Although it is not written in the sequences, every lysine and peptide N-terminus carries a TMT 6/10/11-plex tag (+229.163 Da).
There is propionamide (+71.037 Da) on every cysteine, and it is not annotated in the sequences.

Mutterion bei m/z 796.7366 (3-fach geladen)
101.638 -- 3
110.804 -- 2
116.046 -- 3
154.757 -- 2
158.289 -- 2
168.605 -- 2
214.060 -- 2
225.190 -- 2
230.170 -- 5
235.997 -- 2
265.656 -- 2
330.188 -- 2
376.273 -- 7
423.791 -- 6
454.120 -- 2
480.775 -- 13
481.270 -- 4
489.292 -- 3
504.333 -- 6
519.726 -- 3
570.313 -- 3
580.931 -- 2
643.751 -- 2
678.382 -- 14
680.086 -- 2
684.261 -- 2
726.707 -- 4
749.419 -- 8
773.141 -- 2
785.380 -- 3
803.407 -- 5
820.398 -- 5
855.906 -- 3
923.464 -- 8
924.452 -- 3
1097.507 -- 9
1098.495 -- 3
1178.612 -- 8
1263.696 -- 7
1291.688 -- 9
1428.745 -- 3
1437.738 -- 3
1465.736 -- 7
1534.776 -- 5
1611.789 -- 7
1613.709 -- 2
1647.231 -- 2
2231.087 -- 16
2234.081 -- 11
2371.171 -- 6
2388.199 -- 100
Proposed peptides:
#1 KEEDW[+31.9898]ICCACQK, high
Modifications: dioxidation on W5
Elemental formula: C93[13C]12H169N22[15N]3O31S3
Precursor mass error: -0.5 ppm
Bonds covered: 8 of 11
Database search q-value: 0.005
Source protein: Myelin-associated oligodendrocyte basic protein (Mobp, Q9D2P8)
Protein positions: 56-67
Precursor neutral mass: 2387.188 Da
Peak labels: 376.27 [y1]; 504.33 [y2]; 678.38 [y3]; 749.42 [y4]; 923.46 [y5]; 1097.51 [y6]; 480.78 [b4++]; 1178.61 [b5]; 1291.69 [b6]; 1465.74 [b7]; 820.40 [b8++]; 855.91 [b9++]; 1263.70 [a6]; 1437.74 [a7]; 2388.20 [prec]; 230.17 [whole tag]

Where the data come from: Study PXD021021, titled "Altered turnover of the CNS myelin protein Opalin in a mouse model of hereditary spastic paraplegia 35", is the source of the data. Organism: Mus musculus. Conditions of this sample: material: brain myelin; mixed conditions: wild type and FA2H knockout at 6, 13 and 17 months. Digestion: trypsin. The spectra were recorded on LTQ Orbitrap Velos. The software merged each recognised isotope cluster into one peak at charge 1.